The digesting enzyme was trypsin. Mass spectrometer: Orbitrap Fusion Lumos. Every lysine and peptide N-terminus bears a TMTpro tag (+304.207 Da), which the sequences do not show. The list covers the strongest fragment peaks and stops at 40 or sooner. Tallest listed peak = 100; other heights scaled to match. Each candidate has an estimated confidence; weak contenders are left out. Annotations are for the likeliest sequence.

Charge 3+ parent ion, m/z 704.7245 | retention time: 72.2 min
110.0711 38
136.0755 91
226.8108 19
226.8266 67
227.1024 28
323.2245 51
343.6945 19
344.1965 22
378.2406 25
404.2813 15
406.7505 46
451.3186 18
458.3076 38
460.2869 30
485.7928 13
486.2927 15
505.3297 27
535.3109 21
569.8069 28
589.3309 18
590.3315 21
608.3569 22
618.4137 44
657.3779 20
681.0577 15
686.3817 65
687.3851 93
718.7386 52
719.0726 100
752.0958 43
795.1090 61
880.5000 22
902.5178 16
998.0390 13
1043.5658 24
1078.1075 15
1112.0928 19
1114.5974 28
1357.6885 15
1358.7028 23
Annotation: 458.3076 y4, 880.5000 y8, 1043.5658 y9, 1114.5974 y10, 1357.6885 y12, 404.2813 b1, 505.3297 b2, 618.4137 b3, 378.2406 b4++, 406.7505 b5++, 535.3109 b7++, 110.0711 imm(H), 136.0755 imm(Y), 1358.7028 y12 iso1
Best hit: VTIHGWAYGIHDGLLR
ID confidence: confident
Chemical formula: C92[13C]7H151N25[15N]2O24
Calculated mass: 2111.1601 Da
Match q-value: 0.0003
Measured neutral mass: 2111.152 Da